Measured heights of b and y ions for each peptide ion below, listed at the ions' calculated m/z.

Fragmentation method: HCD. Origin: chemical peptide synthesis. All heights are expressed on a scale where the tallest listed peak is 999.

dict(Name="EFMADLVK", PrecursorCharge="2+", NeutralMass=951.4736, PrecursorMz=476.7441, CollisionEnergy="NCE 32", mz=[147.113,246.181,277.118,338.689,359.265,412.223,474.292,545.329,676.370,823.438], relInt=[242,223,80,71,181,13,328,999,706,39], ion=["y1","y2","b2","y6^2","y3","y7^2","y4","y5","y6","y7"])

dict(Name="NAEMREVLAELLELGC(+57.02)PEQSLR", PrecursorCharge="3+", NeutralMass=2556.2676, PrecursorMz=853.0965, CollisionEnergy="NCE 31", mz=[175.119,186.087,288.203,315.130,365.198,375.235,445.213,472.237,503.294,507.755,530.266,572.277,628.819,685.361,729.389,749.882,830.383,889.420,943.467,946.441,1014.504,1059.525,1143.546,1188.568,1256.630,1301.652,1369.714,1498.757], relInt=[108,54,30,24,69,75,61,70,75,132,38,490,308,122,584,72,120,321,126,999,121,296,465,222,233,73,62,75], ion=["y1","b2","y2","b3","y6^2","y3","y7^2","b8^2","y4","b9^2","y9^2","b10^2","b11^2","b12^2","y6","b13^2","b7","y7","b8","y8","b9","y9","b10","y10","b11","y11","b12","b13"])

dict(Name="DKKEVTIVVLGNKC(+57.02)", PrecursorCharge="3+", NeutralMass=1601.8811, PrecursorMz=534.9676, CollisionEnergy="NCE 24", mz=[179.048,244.129,296.150,307.143,345.684,351.195,372.224,395.218,407.737,421.186,451.760,457.271,478.208,501.267,506.806,563.348,591.292,591.858,600.335,680.387,690.360,701.383,712.927,789.429,814.467,902.513,913.535,1012.604], relInt=[68,21,154,58,130,18,12,50,136,63,10,486,999,13,487,191,767,13,61,12,490,69,29,125,194,13,240,118], ion=["y1","b2","y5^2","y2","y6^2","b6^2","b3","y7^2","b7^2","y3","y8^2","b8^2","y4","b4","b9^2","b10^2","y5","b11^2","b5","y12^2","y6","b6","b13^2","y7","b7","y8","b8","b9"])

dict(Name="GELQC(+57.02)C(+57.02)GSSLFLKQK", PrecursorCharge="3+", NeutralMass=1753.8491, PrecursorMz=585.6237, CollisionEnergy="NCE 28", mz=[147.113,187.071,275.171,300.155,332.213,388.755,403.266,428.214,432.271,475.787,504.298,516.350,584.313,663.419,664.328,728.358,776.503,784.900,863.535,950.567,1007.588,1167.619,1327.650], relInt=[56,305,59,104,24,8,93,24,12,8,79,81,228,108,999,409,36,602,46,13,84,43,38], ion=["y1","b2","y2","b3","y5^2","y6^2","y3","b4","y7^2","y8^2","y9^2","y4","y10^2","y5","y11^2","y12^2","y6","y13^2","y7","y8","y9","y10","y11"])

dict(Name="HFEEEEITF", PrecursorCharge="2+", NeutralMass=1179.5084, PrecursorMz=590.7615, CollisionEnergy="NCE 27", mz=[166.086,267.134,285.135,336.635,380.218,401.156,414.177,457.698,508.222,543.220,672.262,801.305,896.388,914.389,1015.437], relInt=[707,862,104,9,8,35,44,13,365,79,168,999,55,754,232], ion=["y1","y2","b2","b5^2","y3","b6^2","b3","b7^2","b8^2","b4","b5","b6","y7","b7","b8"])

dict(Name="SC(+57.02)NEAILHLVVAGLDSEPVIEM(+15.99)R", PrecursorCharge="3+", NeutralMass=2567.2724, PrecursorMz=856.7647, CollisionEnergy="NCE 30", mz=[175.119,248.070,322.154,380.705,451.197,463.213,491.155,519.755,562.193,564.281,569.290,618.824,654.342,663.349,675.277,682.853,760.402,788.361,889.445,925.420,976.477,1038.504,1091.504,1137.572,1204.588,1236.641,1261.609,1307.678,1332.646,1364.699,1431.715,1477.783], relInt=[58,121,91,324,96,90,20,111,30,153,104,66,41,84,14,73,999,45,101,155,204,252,283,325,61,244,134,119,92,110,54,16], ion=["y1","b2","y2","y6^2","y3","b8^2","b4","b9^2","b5","y4","b10^2","b11^2","b12^2","y5","b6","b13^2","y6","b7","y7","b8","y8","b9","y9","b10","y10","b11","y11","b12","y12","b13","y13","b14"])